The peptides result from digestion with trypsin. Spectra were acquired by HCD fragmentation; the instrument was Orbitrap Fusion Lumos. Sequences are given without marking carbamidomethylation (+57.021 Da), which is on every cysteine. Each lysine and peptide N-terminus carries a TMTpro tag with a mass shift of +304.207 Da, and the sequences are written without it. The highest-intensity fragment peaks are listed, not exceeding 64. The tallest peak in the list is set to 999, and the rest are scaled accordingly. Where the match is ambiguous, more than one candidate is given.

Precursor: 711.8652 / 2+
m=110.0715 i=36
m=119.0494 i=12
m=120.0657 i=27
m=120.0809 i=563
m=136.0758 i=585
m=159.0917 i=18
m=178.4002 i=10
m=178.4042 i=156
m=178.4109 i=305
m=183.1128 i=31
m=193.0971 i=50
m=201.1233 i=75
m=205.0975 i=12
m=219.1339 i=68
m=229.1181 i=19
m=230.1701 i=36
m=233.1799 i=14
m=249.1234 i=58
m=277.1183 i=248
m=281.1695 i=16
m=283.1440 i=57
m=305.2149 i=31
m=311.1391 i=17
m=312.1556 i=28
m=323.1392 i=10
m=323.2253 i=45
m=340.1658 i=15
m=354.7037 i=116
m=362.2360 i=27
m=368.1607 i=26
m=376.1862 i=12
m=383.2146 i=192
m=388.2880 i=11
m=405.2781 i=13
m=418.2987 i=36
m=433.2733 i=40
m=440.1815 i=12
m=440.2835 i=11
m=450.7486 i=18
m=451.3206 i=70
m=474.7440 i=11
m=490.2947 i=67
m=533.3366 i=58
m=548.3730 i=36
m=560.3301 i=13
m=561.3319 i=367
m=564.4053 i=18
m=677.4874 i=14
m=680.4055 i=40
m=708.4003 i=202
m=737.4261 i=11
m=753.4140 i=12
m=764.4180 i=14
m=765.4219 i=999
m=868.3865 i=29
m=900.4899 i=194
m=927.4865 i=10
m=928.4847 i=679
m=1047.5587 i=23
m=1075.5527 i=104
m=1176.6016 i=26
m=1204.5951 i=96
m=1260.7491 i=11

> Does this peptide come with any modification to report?
Negative.

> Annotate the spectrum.
  120.0657 y1
  219.1339 y2
  362.2360 b1
  433.2733 b2
  490.2947 b3
  561.3319 b4
  708.4003 b5
  765.4219 b6
  928.4847 b7
  1075.5527 b8
  1204.5951 b9
  201.1233 y2-H2O
  405.2781 a2
  533.3366 a4
  680.4055 a5
  737.4261 a6
  900.4899 a7
  1047.5587 a8
  1176.6016 a9
  205.0975 FG internal
  229.1181 EV internal
  249.1234 FE-CO internal
  277.1183 FE internal
  283.1440 YF-CO internal
  311.1391 YF internal
  368.1607 FGY internal
  376.1862 FEV internal
  440.1815 YFE internal
  120.0809 F immonium
  136.0758 Y immonium
  305.2149 tag ion

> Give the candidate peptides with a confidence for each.
1. GAGAFGYFEVT 99%